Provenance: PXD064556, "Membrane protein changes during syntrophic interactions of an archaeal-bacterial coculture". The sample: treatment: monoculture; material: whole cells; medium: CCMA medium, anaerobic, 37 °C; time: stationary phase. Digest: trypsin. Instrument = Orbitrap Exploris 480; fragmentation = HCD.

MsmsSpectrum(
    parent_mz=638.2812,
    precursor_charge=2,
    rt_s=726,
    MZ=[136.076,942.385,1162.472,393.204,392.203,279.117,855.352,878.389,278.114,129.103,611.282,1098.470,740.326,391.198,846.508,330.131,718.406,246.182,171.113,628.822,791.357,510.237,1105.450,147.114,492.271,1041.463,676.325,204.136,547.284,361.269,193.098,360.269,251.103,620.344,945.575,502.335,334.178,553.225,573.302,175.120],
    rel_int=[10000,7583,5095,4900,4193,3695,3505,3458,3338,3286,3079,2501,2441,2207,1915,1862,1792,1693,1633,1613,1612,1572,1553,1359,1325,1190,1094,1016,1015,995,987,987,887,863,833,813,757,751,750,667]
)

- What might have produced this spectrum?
  IGYSDETTM[+15.9949]SR, 99%

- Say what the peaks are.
  Imm-Y (136.076); b2 (171.113); y1 (175.120); int YS (251.103); b3 (334.178); y4 (510.237); y5-CH4SO (547.284); y9(2+) (553.225); y5 (611.282); y6-CH4SO (676.325); y6 (740.326); y7-CH4SO (791.357); y7 (855.352); y8-CH4SO (878.389); y8 (942.385); y10-CH4SO (1098.470); y9 (1105.450); y10 (1162.472)

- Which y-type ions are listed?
  y1, y4, y5, y6, y7, y8, y9 and y10.

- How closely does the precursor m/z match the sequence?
  m/z calculated: 638.2797. Resulting error: +2.3 ppm.

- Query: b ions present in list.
  b2 and b3.

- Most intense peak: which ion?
  For m/z 136.076, the assignment is Imm-Y: the immonium ion of tyrosine.